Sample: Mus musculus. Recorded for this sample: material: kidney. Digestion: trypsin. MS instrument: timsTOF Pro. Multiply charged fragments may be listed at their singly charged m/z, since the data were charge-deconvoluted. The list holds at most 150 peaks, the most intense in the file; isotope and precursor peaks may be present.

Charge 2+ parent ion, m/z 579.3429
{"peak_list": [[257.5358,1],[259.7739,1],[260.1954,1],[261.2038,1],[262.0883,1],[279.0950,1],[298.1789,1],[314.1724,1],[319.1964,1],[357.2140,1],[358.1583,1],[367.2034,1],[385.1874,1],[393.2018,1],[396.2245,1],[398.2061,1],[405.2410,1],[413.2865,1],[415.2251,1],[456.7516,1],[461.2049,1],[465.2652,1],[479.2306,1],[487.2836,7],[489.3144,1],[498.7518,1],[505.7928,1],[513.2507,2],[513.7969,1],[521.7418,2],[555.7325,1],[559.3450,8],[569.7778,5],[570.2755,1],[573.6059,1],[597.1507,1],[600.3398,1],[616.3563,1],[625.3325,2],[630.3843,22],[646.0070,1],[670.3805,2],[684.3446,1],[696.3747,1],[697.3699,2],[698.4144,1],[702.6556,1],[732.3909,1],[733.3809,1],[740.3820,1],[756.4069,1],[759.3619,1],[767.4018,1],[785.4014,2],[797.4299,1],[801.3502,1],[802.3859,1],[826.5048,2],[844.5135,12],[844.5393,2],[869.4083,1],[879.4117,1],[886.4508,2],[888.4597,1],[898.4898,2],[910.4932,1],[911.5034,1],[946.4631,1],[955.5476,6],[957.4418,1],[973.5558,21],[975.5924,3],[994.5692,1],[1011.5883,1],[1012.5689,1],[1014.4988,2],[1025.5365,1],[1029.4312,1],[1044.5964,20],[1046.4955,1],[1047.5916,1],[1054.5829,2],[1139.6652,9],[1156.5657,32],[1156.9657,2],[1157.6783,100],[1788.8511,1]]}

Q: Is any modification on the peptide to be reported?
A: Yes, the following: hydroxyisobutyrylation on K4.

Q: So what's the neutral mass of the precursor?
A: It comes to 1156.671 Da, via (m/z − 1.00728) × 2.

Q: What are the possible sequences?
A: {"IAEK(hib)AADIIK": "strong"}

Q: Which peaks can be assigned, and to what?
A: y2 +IK = 260.1954; y5 +ADI = 559.3450; y6 +A = 630.3843; y7 +K(hib) = 844.5135; y8 +E = 973.5558; y8²⁺ = 487.2836; y9 +A = 1044.5964; b3 +IAE = 314.1724; b6 +K(hib)AA = 670.3805; b7 +D = 785.4014; b7²⁺ = 393.2018; b8 +I = 898.4898; b9 +I = 1011.5883; y7-H2O = 826.5048; y8-H2O = 955.5476; y9-H2O²⁺ = 513.7969; b7-H2O = 767.4018; prec = 1157.6783; internal K(hib)AA = 357.2140

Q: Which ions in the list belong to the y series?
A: y2, y5, y6, y7, y8 and y9.

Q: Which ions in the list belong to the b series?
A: b3, b6, b7, b8 and b9.

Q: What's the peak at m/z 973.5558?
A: m/z 973.5558, ion y8, the last 8 residues (EKAADIIK), charge 1+.